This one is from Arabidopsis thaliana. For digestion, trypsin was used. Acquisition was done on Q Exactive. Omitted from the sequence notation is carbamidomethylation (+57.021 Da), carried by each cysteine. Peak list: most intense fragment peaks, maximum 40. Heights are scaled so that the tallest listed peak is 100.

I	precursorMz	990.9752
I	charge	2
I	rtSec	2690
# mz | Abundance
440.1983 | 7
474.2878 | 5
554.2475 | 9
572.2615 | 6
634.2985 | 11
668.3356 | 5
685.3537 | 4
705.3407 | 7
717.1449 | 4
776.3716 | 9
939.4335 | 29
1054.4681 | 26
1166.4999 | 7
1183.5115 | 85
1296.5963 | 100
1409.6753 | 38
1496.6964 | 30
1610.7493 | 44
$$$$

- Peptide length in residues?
  18 amino acid residues.

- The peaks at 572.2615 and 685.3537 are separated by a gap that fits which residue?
  The two peaks differ by 113.0922; this matches leucine or isoleucine (L/I), residue mass 113.0841.

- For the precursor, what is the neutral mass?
  Subtract 1.00728 from the m/z and multiply the result by 2: 1979.936 Da.

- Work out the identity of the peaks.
  m/z 1296.60: y11
m/z 1183.51: y10
m/z 1610.75: y14
m/z 1409.68: y12
m/z 1496.70: y13
m/z 939.43: y8
m/z 1054.47: y9
m/z 634.30: y5
m/z 776.37: y7
m/z 554.25: b6-18
m/z 1166.50: y10-17
m/z 705.34: y6
m/z 572.26: b6
m/z 668.34: b7-17
m/z 685.35: b7

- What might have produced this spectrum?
  IDAANSLIEDYAACLEGR
Confidence in the match: almost certain
Other contenders: none

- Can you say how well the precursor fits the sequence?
  +5.0 ppm, based on a calculated m/z of 990.9702.

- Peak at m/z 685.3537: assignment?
  The ion observed at m/z 685.3537 is b7. It represents the first 7 residues (IDAANSL), charge 1+.